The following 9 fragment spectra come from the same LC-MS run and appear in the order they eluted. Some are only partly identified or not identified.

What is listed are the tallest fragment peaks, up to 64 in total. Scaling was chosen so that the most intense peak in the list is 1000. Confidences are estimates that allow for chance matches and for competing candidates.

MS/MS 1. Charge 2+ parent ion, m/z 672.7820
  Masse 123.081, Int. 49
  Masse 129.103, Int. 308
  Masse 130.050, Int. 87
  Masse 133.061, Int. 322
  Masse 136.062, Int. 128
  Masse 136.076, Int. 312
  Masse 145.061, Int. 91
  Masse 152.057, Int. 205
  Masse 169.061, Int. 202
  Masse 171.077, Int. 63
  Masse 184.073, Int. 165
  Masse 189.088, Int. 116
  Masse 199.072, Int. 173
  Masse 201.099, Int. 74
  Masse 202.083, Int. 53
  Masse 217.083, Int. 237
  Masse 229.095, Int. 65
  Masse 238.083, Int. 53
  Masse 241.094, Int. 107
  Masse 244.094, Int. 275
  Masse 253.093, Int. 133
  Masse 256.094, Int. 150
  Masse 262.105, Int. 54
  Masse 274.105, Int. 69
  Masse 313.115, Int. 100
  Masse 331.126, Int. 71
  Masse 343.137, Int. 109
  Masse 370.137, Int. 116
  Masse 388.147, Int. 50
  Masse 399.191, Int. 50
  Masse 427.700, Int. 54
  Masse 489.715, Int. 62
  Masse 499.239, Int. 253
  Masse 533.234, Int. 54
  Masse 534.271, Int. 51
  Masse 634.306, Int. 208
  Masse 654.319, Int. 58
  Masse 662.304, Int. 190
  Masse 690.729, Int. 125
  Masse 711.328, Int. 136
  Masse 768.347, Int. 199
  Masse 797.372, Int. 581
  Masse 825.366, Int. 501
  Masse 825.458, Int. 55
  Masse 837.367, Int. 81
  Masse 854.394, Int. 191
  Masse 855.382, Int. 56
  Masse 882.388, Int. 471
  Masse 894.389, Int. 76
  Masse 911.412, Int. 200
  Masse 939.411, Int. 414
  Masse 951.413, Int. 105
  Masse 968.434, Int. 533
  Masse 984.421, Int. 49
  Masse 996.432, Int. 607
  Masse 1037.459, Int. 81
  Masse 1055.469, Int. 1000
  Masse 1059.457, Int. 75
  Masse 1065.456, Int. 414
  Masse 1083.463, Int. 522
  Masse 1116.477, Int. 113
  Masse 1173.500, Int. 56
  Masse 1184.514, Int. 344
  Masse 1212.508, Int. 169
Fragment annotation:
- 133.061: y2
- 136.076: Imm-Y
- 145.061: int(GS)
- 184.073: int(GGS-H2O)
- 189.088: int(SE-CO)
- 199.072: int(SE-H2O)
- 201.099: a4
- 202.083: int(GGS)
- 217.083: int(SE)
- 229.095: b4
- 244.094: y3-H2O
- 256.094: int(GSE-H2O)
- 262.105: y3
- 274.105: int(GSE)
- 331.126: y4-H2O
- 343.137: b6
- 388.147: y5-H2O
- 489.715: b12-H2O^2+
- 499.239: b7
- 533.234: b13-H2O^2+
- 634.306: a8
- 662.304: b8
- 797.372: a9
- 825.366: b9
- 854.394: a10
- 882.388: b10
- 911.412: a11
- 939.411: b11
- 968.434: a12
- 984.421: y10-H2O
- 996.432: b12
- 1055.469: a13
- 1059.457: y11
- 1065.456: b13-H2O
- 1083.463: b13
- 1116.477: y12
- 1173.500: y13
- 1184.514: a14
- 1212.508: b14
Peptide candidates:
1. GGGGGGRYYGGGSEGG (99%)
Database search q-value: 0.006 | Protein match: Heterogeneous nuclear ribonucleoprotein L (HNRNPL, P14866)

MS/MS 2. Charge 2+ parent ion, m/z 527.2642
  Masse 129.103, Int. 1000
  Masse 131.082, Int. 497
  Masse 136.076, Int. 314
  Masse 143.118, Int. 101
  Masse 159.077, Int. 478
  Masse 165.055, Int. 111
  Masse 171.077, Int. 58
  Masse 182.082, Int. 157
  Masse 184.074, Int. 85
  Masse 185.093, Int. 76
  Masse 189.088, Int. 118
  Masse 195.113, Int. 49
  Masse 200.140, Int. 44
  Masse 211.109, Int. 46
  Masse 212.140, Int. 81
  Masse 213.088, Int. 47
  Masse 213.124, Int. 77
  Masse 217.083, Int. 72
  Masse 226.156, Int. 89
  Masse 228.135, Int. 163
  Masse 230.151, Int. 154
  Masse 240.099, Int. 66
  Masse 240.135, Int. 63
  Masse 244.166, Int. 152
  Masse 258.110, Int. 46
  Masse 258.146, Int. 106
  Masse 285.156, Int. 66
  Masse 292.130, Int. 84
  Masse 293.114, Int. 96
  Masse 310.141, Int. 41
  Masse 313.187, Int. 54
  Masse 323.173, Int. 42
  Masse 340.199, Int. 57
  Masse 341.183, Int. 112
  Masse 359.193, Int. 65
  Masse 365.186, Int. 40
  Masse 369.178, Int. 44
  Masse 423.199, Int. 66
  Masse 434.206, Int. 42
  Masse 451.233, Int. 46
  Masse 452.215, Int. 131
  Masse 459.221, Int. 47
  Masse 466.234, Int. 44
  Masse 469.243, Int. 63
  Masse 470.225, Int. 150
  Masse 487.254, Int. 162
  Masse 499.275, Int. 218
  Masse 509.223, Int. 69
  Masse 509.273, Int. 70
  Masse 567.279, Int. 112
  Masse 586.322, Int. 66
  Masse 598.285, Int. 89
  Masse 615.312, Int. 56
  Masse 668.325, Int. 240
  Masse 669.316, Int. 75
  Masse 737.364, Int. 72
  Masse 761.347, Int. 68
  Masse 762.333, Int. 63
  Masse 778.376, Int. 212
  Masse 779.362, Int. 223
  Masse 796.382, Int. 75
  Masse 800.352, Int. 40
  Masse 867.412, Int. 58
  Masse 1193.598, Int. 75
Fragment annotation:
- 131.082: a2
- 136.076: Imm-Y
- 159.077: b2
- 182.082: y1
- 200.140: int(VQ-CO)
- 228.135: int(VQ)
- 230.151: a3
- 240.099: int(EQ-H2O)
- 240.135: b3-H2O
- 258.110: int(EQ)
- 258.146: b3
- 292.130: y2-H2O
- 293.114: y2-NH3
- 310.141: y2
- 341.183: int(TKE-H2O)
- 359.193: int(TKE)
- 369.178: b4-NH3
- 469.243: b5-H2O
- 470.225: b5-NH3
- 487.254: b5
- 567.279: y4
- 668.325: y5
- 778.376: y6-H2O
- 779.362: y6-NH3
- 796.382: y6
Peptide candidates:
1. SAVQTKEQY (99%)
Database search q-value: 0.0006 | Protein match: Tyrosine-protein phosphatase non-receptor type 12 (PTPN12, Q05209)

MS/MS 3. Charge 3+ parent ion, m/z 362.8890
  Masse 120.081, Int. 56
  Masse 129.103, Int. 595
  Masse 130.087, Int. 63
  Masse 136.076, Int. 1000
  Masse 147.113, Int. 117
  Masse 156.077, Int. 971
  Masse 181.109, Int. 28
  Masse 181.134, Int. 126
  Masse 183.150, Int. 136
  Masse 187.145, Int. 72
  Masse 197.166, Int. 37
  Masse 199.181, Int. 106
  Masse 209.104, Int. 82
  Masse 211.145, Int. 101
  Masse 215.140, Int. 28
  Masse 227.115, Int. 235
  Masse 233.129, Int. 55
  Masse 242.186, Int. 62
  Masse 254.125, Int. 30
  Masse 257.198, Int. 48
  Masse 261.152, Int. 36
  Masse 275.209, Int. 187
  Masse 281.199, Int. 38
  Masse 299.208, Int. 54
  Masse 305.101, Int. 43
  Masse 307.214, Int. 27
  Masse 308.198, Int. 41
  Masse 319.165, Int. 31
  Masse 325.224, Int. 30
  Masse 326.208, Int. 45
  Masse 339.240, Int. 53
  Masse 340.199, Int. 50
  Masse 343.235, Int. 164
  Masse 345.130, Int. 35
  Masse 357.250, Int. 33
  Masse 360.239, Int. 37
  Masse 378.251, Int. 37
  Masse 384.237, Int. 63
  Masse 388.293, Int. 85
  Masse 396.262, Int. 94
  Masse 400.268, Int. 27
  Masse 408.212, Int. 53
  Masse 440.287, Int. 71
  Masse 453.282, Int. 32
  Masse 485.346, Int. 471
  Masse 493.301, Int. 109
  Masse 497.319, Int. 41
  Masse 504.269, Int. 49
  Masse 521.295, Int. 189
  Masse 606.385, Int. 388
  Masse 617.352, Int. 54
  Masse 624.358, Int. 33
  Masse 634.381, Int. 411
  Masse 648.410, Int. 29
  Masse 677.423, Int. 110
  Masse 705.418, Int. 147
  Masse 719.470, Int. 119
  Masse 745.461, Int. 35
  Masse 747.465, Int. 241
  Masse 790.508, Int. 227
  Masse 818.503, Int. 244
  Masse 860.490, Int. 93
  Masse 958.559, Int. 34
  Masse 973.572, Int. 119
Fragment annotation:
- 156.077: y1
- 199.181: a2
- 209.104: y2-H2O
- 227.115: y2
- 340.199: y3
- 384.237: int(LNR)
- 408.212: int(NRH)
- 453.282: y4
- 497.319: b4
- 521.295: int(LNRH)
- 606.385: a5
- 617.352: b5-NH3
- 634.381: b5
- 719.470: a6
- 747.465: b6
- 860.490: y7
- 973.572: y8
Peptide candidates:
1. LLNRHILAH (98%)
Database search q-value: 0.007 | Protein match: Zinc finger protein 669 (ZNF669, Q96BR6)
Likely co-fragmented peptide: KTLPYPLKK (3+), giving y1 147.113, y2 275.209, b3 343.235, y3 388.293, b4 440.287, y4 485.346, y5 648.410, y6 745.461

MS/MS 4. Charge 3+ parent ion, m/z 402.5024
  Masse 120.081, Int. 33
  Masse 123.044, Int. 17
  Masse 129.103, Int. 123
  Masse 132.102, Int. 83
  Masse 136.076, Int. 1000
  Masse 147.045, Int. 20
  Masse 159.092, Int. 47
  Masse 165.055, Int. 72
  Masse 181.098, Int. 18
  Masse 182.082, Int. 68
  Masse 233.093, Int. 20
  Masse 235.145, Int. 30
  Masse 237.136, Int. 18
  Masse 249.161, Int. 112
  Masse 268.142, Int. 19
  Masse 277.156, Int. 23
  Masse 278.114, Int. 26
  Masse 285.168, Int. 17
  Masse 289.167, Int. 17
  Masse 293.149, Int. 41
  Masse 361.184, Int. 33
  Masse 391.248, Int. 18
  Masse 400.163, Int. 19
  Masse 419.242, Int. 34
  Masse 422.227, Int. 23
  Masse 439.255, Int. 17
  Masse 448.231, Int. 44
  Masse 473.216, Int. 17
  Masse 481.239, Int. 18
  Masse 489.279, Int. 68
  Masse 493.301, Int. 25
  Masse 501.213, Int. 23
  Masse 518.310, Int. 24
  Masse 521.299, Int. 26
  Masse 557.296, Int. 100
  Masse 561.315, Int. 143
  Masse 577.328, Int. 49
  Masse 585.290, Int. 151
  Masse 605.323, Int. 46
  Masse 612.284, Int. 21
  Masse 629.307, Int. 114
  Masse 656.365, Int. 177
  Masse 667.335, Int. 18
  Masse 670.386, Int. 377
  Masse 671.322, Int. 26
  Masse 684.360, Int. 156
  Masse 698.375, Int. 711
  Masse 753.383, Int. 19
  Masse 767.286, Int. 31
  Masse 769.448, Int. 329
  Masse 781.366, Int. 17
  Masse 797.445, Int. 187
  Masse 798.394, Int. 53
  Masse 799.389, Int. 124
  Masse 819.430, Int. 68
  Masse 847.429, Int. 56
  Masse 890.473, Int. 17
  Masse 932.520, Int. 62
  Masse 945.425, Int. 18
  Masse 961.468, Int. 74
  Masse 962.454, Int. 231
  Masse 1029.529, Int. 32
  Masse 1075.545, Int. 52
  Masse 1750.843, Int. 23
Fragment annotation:
- 120.081: Imm-F
- 136.076: Imm-Y
- 182.082: y1
- 400.163: int(FDH)
- 501.213: int(TFDH)
- 612.284: b5-NH3
- 629.307: b5
Peptide candidates:
1. KTFDHYCEY (85%)
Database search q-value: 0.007 | Protein match: Cytoplasmic dynein 1 heavy chain 1 (DYNC1H1, Q14204)

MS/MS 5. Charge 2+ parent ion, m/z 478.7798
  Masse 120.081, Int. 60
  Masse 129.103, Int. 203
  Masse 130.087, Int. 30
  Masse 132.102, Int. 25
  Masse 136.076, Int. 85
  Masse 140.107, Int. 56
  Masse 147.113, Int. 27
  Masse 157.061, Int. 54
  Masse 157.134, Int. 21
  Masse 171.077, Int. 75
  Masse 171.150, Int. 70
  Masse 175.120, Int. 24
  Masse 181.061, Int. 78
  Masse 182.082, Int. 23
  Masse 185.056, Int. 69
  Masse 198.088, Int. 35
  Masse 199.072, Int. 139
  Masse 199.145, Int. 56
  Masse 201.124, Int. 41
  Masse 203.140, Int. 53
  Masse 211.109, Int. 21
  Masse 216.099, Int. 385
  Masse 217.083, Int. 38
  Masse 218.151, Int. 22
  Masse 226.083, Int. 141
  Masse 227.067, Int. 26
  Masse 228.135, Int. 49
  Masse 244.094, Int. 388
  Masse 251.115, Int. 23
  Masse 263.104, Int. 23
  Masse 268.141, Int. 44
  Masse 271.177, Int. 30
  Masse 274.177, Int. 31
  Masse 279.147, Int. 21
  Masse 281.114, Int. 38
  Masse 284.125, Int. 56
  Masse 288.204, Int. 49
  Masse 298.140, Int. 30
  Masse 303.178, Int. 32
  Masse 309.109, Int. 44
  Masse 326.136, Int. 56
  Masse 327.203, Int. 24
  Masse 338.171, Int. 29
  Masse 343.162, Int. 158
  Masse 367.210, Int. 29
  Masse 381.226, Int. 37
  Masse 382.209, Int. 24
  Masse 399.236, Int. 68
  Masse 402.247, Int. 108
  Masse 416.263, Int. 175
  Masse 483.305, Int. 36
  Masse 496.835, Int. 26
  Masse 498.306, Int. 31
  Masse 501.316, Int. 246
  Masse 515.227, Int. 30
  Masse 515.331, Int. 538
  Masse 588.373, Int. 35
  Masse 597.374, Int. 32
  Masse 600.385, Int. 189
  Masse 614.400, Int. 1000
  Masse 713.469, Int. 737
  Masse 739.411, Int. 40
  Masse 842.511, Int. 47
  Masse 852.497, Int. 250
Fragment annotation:
- 132.102: y1
- 171.150: int(VV-CO)
- 199.145: int(VV)
- 216.099: a2
- 226.083: b2-H2O
- 227.067: b2-NH3
- 228.135: int(VQ)
- 244.094: b2
- 271.177: y2-NH3
- 288.204: y2
- 326.136: b3-NH3
- 327.203: int(VVQ)
- 343.162: b3
- 399.236: y3-NH3
- 416.263: y3
- 483.305: int(VVQR)
- 498.306: y4-NH3
- 515.331: y4
- 597.374: y5-NH3
- 614.400: y5
- 713.469: y6
- 842.511: y7
Peptide candidates:
1. NEVVVQRL (99%)
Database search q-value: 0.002

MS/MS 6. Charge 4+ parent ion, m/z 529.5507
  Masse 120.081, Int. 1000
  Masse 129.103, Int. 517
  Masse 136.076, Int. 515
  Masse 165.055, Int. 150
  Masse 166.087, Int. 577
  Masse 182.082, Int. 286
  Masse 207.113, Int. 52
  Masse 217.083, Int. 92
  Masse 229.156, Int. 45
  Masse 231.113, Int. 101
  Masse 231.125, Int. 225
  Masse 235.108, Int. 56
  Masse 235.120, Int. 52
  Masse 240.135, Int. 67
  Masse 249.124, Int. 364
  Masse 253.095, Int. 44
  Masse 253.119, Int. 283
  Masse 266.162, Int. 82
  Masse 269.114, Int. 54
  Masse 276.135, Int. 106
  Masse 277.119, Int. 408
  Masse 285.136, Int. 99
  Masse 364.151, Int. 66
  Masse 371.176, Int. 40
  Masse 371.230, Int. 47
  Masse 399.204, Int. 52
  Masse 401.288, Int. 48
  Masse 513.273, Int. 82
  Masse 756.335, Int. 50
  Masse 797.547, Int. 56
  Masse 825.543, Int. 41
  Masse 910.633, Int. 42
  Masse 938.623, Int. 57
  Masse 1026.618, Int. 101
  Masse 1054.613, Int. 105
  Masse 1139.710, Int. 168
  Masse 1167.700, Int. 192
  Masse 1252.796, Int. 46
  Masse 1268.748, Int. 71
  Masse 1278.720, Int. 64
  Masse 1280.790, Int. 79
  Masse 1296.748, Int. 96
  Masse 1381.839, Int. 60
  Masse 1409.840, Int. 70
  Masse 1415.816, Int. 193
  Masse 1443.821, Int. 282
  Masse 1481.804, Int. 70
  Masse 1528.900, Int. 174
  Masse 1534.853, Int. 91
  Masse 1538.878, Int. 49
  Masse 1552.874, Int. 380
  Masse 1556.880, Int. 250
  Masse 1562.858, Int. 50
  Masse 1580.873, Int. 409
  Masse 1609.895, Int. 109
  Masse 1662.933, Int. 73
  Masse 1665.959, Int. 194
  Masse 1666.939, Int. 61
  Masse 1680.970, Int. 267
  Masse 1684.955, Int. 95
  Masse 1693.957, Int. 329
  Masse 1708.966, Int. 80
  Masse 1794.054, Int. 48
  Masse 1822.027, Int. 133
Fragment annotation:
- 120.081: Imm-F
- 166.087: y1
- 266.162: b2
- 276.135: y2-H2O
- 277.119: y2-NH3
- 1278.720: b11-H2O
- 1443.821: y13-NH3
- 1556.880: y14-NH3
- 1609.895: b14
- 1680.970: a15
- 1684.955: y15-H2O
- 1708.966: b15
Peptide candidates:
1. KHFELGGDKKRKGQVIQF (90%)
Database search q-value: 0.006

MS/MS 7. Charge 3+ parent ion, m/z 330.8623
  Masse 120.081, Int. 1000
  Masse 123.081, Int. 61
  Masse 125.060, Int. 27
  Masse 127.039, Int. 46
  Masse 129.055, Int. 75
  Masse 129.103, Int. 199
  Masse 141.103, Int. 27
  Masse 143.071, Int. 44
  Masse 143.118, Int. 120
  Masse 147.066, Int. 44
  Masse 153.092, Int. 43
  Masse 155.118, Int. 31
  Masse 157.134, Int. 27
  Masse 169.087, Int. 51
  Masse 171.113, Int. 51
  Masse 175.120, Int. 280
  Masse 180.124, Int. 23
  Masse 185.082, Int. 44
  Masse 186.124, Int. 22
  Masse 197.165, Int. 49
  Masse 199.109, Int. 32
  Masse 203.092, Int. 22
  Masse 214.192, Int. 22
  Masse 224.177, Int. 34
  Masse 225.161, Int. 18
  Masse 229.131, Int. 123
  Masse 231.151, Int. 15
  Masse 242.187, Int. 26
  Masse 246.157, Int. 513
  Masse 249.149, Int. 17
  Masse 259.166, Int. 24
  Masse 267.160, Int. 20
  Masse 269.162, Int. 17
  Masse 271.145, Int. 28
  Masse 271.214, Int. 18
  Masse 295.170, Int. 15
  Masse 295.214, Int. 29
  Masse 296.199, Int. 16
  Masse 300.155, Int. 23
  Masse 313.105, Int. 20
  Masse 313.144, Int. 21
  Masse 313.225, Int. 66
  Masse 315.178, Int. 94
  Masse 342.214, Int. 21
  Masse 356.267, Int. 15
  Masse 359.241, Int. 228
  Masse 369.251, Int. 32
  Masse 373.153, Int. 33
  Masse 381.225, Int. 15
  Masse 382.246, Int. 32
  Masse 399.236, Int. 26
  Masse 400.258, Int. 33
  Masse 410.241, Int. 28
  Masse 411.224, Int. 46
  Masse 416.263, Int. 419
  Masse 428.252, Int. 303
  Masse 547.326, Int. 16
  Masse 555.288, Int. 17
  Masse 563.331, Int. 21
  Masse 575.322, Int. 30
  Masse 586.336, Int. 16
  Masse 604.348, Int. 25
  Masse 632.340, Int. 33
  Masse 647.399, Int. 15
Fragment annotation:
- 120.081: Imm-F
- 143.118: int(GL-CO)
- 171.113: int(GL)
- 175.120: y1
- 180.124: y3^2+
- 214.192: a2
- 224.177: b2-H2O
- 225.161: b2-NH3
- 229.131: y2-NH3
- 242.187: b2
- 246.157: y2
- 295.214: b3-H2O
- 296.199: b3-NH3
- 300.155: int(IAD)
- 313.225: b3
- 342.214: y3-NH3
- 359.241: y3
- 399.236: y4-NH3
- 400.258: a4
- 410.241: b4-H2O
- 411.224: b4-NH3
- 416.263: y4
- 428.252: b4
- 547.326: a5
- 563.331: y5
- 575.322: b5
- 604.348: a6
- 632.340: b6
Peptide candidates:
1. KIADFGLAR (65%)
2. KLADFGLAR (35%)

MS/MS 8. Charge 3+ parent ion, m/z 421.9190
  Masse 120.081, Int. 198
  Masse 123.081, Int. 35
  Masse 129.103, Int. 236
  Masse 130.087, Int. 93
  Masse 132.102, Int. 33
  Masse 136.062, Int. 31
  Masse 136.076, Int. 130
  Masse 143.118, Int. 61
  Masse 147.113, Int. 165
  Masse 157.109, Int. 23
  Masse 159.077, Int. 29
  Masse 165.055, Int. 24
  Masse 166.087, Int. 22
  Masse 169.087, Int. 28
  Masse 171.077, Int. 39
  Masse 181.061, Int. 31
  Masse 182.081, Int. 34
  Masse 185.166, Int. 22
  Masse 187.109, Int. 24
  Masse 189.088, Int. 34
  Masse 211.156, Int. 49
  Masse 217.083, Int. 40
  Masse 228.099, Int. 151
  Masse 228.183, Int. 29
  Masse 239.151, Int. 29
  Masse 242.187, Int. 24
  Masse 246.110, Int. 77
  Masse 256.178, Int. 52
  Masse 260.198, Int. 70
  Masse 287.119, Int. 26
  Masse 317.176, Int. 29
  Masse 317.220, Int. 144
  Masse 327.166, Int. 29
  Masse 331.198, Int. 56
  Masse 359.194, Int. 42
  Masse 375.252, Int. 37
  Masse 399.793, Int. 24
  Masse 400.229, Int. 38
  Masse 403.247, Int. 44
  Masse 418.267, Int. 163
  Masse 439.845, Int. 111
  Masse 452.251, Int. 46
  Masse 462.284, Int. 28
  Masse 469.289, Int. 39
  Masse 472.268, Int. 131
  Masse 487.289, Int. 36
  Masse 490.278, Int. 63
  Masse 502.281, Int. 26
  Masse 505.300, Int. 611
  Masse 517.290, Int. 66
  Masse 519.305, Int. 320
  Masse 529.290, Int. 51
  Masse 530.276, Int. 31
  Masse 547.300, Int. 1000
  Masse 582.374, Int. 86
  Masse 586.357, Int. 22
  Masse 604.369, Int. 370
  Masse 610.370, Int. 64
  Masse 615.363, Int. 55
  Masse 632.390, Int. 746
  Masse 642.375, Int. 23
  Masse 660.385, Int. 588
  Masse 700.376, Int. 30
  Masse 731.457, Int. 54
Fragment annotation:
- 120.081: Imm-F
- 129.103: y1-H2O
- 130.087: y1-NH3
- 147.113: y1
- 159.077: int(TG)
- 171.077: int(ST-H2O)
- 187.109: int(VS)
- 189.088: int(ST)
- 228.099: int(STG-H2O)
- 228.183: a2
- 239.151: b2-NH3
- 242.187: y2-H2O
- 246.110: int(STG)
- 256.178: b2
- 260.198: y2
- 317.220: y3
- 359.194: int(STGL)
- 375.252: a3
- 403.247: b3
- 418.267: y4
- 462.284: a4
- 472.268: b4-H2O
- 487.289: y5-H2O
- 490.278: b4
- 505.300: y5
- 519.305: a5
- 529.290: b5-H2O
- 530.276: b5-NH3
- 547.300: b5
- 586.357: y6-H2O
- 604.369: y6
- 632.390: a6
- 642.375: b6-H2O
- 660.385: b6
Peptide candidates:
1. RVFSGLVSTGLK (99%)
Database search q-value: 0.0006 | Protein match: Elongation factor 2 (EEF2, P13639)

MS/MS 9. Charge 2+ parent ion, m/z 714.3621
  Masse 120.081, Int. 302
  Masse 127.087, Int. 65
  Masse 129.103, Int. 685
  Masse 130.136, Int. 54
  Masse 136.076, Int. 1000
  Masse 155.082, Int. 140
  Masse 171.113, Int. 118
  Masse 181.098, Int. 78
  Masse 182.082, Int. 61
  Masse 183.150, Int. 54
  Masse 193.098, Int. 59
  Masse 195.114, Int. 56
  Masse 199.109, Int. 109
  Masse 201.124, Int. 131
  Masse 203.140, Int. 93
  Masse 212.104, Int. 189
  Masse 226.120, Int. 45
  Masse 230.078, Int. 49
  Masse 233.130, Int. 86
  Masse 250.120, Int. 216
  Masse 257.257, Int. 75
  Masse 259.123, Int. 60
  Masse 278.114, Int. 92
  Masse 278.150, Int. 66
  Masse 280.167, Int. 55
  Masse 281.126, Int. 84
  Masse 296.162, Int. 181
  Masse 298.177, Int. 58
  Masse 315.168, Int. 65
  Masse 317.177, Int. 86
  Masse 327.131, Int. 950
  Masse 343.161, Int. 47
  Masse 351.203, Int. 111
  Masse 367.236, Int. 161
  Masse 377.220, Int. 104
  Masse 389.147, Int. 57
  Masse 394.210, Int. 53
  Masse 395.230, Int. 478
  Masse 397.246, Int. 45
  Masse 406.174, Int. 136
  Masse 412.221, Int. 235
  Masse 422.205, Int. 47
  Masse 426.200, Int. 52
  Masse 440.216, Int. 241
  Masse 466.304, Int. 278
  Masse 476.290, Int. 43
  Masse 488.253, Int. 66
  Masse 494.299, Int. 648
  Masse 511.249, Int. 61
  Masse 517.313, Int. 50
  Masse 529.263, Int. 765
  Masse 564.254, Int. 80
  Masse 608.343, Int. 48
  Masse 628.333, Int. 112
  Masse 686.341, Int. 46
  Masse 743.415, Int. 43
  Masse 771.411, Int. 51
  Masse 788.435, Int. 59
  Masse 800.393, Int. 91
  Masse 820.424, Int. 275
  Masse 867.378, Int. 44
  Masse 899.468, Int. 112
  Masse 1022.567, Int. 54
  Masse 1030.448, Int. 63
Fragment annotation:
- 136.076: Imm-Y
- 203.140: y2
- 212.104: int(PGG)
- 230.078: int(GGD)
- 250.120: a2
- 278.114: b2
- 278.150: int(PPT-H2O)
- 280.167: int(PTV-H2O)
- 296.162: int(PPT)
- 298.177: int(PTV)
- 327.131: int(PGGD)
- 343.161: int(GGDL)
- 389.147: b3-NH3
- 395.230: int(PPTV)
- 397.246: int(PTVV)
- 406.174: b3
- 440.216: int(PGGDL)
- 494.299: int(PPTVV)
- 511.249: y6-H2O
- 529.263: y6
- 628.333: y7
- 800.393: b7
- 899.468: b8
Peptide candidates:
1. NYQPPTVVPGGDLA (90%)
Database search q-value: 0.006

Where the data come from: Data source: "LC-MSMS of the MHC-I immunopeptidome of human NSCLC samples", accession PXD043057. Sample: Homo sapiens. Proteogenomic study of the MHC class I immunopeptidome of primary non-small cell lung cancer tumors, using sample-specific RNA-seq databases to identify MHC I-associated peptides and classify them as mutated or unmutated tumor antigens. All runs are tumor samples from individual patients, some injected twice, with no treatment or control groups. Experimental condition: material: lung tumor tissue; clinical group: non-small cell lung carcinoma; extract: MHC class I immunoprecipitation (W6/32), eluted peptides. These are peptides measured without any protease digest. Measurements were performed with orbitrap as the instrument.